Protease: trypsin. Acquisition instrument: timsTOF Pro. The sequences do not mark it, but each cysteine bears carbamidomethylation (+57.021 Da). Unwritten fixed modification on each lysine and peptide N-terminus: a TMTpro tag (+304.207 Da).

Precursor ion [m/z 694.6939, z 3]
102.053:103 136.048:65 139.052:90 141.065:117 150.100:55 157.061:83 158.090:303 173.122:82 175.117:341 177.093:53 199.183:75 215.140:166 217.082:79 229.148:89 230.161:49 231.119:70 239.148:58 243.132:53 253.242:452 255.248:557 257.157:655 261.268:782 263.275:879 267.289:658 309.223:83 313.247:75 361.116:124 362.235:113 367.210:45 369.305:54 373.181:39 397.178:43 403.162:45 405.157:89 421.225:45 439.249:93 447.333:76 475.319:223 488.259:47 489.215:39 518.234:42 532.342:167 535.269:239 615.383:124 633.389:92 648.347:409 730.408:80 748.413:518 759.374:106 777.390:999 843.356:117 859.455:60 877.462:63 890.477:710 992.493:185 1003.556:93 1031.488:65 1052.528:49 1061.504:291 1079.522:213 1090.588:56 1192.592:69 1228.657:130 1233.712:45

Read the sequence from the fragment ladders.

Precursor at m/z 694.6939 and 3+, hence neutral mass 2081.060 Da.

Start at 19.018 (water plus a proton) and follow the y series from the C-terminus:
y1 175.117: +156.099 = R
y? 535.269: +360.152 = a gap (residues unknown)
y? 648.347: +113.078 = L/I
y? 777.390: +129.043 = E
y? 890.477: +113.087 = L/I
y? 1003.556: +113.079 = L/I
y? 1090.588: +87.032 = S
Remaining mass between the last y ion and MH+: 991.48 = a gap (residues unknown)

b series, reading in from the N-terminus, initial value a proton (1.007):
b1 362.235: +361.228 = G with the terminal +304.21
b2 475.319: +113.084 = L/I
b3 532.342: +57.023 = G
b4 633.389: +101.047 = T
b5 748.413: +115.024 = D
b6 877.462: +129.049 = E
b7 992.493: +115.031 = D
b8 1079.522: +87.029 = S
b9 1192.592: +113.070 = L/I

Together the steps give GLGTDEDSLLEL(360.152 Da)R, with each open stretch written as its mass. L is written for L/I.

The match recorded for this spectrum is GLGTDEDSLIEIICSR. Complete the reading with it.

The gap of 360.152 is IC(cam)S, calculated 360.147.
Whole peptide: calculated 2081.064 Da, measured 2081.060.

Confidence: 99%
Marked peaks:
ion	m/z
y1+ +R	175.117
y4+ +ICS	535.269
y5+ +I	648.347
y6+ +E	777.390
y7+ +I	890.477
y8+ +L	1003.556
y9+ +S	1090.588
b1+ +G	362.235
b2+ +L	475.319
b3+ +G	532.342
b4+ +T	633.389
b5+ +D	748.413
b6+ +E	877.462
b7+ +D	992.493
b8+ +S	1079.522
b9+ +L	1192.592
y1-NH3+	158.090
y3-NH3+	405.157
y4-NH3+	518.234
y6-H2O+	759.374
b4-H2O+	615.383
b5-H2O+	730.408
b6-H2O+	859.455
b8-H2O+	1061.504
int. IE-CO	215.140
int. TD	217.082
int. IE	243.132